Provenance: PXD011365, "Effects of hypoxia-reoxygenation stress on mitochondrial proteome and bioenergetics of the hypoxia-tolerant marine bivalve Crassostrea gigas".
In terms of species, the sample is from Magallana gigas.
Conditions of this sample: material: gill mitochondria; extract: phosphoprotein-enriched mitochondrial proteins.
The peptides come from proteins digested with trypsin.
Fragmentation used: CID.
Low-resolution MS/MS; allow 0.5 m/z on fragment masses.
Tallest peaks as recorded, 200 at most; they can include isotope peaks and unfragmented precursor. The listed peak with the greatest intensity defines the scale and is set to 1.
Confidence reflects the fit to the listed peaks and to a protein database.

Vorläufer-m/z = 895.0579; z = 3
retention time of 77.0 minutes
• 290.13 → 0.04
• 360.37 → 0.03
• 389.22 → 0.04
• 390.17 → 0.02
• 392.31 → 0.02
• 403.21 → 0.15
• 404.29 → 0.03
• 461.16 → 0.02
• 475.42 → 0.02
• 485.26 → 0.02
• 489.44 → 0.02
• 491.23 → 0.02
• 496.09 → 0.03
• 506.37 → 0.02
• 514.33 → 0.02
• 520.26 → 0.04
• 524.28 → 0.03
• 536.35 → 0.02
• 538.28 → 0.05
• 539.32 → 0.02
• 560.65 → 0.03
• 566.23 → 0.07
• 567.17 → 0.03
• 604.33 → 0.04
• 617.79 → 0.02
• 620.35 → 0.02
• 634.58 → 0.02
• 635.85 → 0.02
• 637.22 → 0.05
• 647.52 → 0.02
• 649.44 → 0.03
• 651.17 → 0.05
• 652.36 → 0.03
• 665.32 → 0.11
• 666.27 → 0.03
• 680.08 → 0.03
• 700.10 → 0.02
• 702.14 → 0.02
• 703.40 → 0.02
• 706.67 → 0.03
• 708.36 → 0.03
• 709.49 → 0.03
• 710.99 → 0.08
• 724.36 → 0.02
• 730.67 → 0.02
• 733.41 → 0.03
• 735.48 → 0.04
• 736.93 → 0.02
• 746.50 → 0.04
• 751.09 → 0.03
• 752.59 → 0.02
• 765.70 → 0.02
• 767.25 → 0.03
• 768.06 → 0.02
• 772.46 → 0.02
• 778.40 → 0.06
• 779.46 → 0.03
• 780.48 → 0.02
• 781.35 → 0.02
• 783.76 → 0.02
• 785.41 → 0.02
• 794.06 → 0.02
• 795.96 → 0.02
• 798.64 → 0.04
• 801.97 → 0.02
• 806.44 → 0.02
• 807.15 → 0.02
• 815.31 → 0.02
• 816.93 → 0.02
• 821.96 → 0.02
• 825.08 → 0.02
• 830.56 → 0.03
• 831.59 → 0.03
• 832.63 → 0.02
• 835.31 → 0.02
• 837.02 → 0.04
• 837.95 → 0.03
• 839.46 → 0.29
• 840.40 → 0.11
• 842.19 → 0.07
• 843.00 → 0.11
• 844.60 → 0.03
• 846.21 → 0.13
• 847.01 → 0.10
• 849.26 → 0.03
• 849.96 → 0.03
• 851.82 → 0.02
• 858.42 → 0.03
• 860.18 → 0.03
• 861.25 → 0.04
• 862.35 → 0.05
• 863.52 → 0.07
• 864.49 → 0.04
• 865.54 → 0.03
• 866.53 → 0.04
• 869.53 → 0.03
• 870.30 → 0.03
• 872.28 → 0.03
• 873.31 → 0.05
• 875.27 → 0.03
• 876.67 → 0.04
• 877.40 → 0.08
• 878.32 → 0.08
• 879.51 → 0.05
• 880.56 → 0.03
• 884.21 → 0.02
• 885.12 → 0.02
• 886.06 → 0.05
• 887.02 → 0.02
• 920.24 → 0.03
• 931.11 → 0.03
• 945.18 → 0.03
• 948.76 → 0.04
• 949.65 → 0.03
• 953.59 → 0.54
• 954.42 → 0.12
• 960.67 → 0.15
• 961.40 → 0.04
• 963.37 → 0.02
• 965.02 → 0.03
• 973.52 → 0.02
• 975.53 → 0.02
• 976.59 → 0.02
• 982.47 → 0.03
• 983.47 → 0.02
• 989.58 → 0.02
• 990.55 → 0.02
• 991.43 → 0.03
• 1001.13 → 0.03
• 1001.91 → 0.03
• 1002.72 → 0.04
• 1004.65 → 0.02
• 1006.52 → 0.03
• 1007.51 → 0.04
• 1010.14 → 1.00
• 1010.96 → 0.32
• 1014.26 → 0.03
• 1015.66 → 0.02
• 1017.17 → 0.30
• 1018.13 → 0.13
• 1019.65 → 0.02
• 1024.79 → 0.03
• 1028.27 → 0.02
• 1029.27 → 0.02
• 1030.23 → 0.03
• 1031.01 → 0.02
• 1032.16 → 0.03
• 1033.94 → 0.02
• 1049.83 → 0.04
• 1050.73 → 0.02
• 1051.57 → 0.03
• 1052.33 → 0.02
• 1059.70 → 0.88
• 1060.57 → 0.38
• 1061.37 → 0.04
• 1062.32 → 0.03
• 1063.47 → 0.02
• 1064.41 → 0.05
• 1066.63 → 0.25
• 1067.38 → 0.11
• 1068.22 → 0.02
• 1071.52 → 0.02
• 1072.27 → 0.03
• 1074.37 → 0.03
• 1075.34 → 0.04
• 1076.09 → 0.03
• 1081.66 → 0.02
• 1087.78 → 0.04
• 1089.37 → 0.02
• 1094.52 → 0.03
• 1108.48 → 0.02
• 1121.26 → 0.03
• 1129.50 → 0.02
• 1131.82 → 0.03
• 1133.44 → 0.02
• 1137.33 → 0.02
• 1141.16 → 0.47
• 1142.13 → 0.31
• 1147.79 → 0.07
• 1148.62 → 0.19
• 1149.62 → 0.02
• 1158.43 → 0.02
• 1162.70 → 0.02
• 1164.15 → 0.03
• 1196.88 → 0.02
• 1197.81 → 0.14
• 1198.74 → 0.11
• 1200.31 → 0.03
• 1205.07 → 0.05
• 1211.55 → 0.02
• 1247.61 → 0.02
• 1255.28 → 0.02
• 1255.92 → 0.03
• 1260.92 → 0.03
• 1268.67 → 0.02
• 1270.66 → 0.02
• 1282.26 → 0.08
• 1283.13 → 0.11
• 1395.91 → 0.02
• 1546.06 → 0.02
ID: C(+71.04)DLYVINNPC(+57.02)GENEKC(+57.02)VEDNAR (prob. 75%)
Observed mass: 2682.152 Da
Identified fragments: 290.13 [b2] | 403.21 [b3] | 404.29 [b3 13C] | 566.23 [b4] | 567.17 [b4 13C] | 604.33 [y5] | 665.32 [b5] | 666.27 [b5 13C] | 778.40 [b6] | 779.46 [b6 13C] | 839.46 [y14(2+)] | 953.59 [y16(2+)] | 991.43 [y8] | 1006.52 [b8] | 1010.14 [y17(2+)] | 1059.70 [y18(2+)] | 1141.16 [y19(2+)] | 1197.81 [y20(2+)]